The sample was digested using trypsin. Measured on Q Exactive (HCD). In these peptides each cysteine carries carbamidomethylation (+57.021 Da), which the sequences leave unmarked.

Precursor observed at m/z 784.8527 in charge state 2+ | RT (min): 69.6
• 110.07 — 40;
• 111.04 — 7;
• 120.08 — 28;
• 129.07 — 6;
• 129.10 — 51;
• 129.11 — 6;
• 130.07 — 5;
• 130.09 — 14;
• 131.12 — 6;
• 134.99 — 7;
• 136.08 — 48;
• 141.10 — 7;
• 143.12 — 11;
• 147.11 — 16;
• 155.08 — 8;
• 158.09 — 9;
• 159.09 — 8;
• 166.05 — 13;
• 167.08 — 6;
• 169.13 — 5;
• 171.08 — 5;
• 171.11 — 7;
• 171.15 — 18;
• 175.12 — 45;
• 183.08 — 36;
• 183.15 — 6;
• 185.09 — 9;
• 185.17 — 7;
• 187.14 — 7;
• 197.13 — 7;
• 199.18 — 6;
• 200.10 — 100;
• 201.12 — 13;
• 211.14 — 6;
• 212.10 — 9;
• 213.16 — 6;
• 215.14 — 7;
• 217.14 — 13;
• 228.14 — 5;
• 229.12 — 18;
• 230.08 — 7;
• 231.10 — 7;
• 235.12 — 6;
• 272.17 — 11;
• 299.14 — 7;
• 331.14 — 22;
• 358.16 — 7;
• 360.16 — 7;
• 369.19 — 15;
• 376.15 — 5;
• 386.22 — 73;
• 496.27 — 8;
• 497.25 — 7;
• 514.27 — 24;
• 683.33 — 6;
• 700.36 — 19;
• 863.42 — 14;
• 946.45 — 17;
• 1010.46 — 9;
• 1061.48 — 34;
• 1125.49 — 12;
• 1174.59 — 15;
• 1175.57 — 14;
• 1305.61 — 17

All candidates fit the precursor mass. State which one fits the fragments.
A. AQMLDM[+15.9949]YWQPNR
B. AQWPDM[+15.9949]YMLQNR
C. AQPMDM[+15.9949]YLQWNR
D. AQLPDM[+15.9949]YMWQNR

Option: A; peptide: AQMLDM[+15.9949]YWQPNR. b and y ions with a match: 9 for A, 2 for B, 2 for C and 2 for D.

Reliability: 90%
Fragment ions: {"Y immonium": 136.08, "y1-NH3": 158.09, "W immonium": 159.09, "y1": 175.12, "b2-NH3": 183.08, "b2": 200.10, "int LD-CO": 201.12, "int PN": 212.10, "int LD": 229.12, "b3": 331.14, "int MLD": 360.16, "y3-NH3": 369.19, "int LDM[+15.9949]": 376.15, "y3": 386.22, "y4-H2O": 496.27, "y4-NH3": 497.25, "y4": 514.27, "y5-NH3": 683.33, "y5": 700.36, "y6": 863.42, "y7-CH4SO": 946.45, "y7": 1010.46, "y8-CH4SO": 1061.48, "y8": 1125.49, "y10-CH4SO": 1305.61}